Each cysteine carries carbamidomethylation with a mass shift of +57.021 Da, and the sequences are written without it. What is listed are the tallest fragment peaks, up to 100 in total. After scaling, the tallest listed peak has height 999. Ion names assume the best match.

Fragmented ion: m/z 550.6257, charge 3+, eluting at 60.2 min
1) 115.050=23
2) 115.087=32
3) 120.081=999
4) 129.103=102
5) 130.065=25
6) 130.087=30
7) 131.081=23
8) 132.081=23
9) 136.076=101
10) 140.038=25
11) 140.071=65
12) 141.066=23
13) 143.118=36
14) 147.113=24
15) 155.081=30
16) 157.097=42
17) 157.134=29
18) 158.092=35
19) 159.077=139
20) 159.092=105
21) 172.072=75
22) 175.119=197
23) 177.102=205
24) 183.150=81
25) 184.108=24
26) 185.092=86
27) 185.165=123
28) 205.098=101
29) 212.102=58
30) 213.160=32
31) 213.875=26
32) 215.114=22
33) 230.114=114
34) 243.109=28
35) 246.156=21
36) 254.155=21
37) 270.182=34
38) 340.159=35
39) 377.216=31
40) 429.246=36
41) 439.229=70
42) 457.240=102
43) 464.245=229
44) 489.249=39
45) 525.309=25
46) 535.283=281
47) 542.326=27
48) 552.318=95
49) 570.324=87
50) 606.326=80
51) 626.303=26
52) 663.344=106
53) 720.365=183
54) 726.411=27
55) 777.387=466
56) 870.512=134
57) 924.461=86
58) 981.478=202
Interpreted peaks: y1 175.119; y3 377.216; y4 464.245; y5 535.283; y6 606.326; y7 663.344; y8 720.365; y9 777.387; y10 924.461; y11 981.478; b2 159.077; b3 230.114; b6 457.240; b7 570.324; b9 726.411; y1-NH3 158.092; b2-H2O 141.066; b3-H2O 212.102; b5-H2O 340.159; b6-H2O 439.229; b7-H2O 552.318; a2 131.081; a6 429.246; internal GG 115.050; internal GV-CO 129.103; internal GV 157.097; internal GGG 172.072; internal GF-CO 177.102; internal VL-CO 185.165; internal GF 205.098; internal VL 213.160; internal GGGA 243.109; internal GVL 270.182; imm F 120.081
Leading candidate: TGAAGVLVGFGGGAASTTR
Confidence: confident
Modified residues: none | Chemical formula: C70H116N22O24 | Calculated monoisotopic mass: 1648.8533 Da | Matched intensity: 81% | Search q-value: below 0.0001 | Precursor neutral mass: 1648.855 Da | Order taken from the database: T1-G2, A4-V6

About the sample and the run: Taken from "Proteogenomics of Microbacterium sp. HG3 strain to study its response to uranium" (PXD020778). The material is from Microbacterium sp. Recorded for this sample: strain: HG3. Protein digestion was performed with trypsin. Instrument used: Q Exactive HF.